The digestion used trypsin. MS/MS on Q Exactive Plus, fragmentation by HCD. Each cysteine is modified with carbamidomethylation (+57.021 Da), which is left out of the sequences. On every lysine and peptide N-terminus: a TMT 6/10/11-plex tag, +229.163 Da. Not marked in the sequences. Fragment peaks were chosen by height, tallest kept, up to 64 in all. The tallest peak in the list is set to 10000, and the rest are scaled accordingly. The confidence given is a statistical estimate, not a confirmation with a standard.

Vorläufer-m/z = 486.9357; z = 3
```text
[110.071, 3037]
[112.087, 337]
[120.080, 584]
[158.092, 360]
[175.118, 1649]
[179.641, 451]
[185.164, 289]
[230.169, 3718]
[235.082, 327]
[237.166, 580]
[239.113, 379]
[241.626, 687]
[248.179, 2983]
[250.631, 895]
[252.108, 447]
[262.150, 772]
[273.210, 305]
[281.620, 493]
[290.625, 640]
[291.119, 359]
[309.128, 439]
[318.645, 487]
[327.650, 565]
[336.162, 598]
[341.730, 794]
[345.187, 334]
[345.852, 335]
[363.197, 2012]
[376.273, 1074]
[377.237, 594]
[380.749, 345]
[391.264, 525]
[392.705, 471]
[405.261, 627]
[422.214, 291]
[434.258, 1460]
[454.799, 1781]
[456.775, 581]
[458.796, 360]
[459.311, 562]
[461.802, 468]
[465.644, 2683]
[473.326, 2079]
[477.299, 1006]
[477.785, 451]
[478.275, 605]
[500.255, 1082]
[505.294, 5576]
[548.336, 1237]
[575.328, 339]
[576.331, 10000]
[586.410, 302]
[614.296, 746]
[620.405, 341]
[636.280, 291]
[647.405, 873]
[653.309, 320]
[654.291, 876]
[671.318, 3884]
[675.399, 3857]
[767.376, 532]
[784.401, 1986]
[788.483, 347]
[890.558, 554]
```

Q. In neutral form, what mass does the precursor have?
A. In daltons, 1457.785, from (m/z − 1.00728) × 3.

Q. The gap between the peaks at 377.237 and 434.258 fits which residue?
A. The residue mass of glycine (G) is 57.021, which matches the gap of 57.021.

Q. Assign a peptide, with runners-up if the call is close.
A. FGAAVLGNHTSR - 99%

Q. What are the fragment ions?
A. y1 at 175.12; y2 at 262.15; y3 at 363.20; y4 at 500.26; y4(2+) at 250.63; y5 at 614.30; y6 at 671.32; y6(2+) at 336.16; y7 at 784.40; y7(2+) at 392.71; b1 at 377.24; b2 at 434.26; b3 at 505.29; b4 at 576.33; b5 at 675.40; b6 at 788.48; y1-NH3 at 158.09; y3-H2O at 345.19; y4-H2O(2+) at 241.63; y6-H2O at 653.31; y6-NH3 at 654.29; y6-NH3(2+) at 327.65; y7-NH3 at 767.38; a3 at 477.30; a4 at 548.34; a5 at 647.41; internal HT at 239.11; internal NH at 252.11; internal GNH at 309.13; internal LGNH at 422.21; imm. H at 110.07; imm. R-NH3 at 112.09; imm. F at 120.08; whole tag at 230.17

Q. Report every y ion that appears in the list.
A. y1, y2, y3, y4, y5, y6 and y7.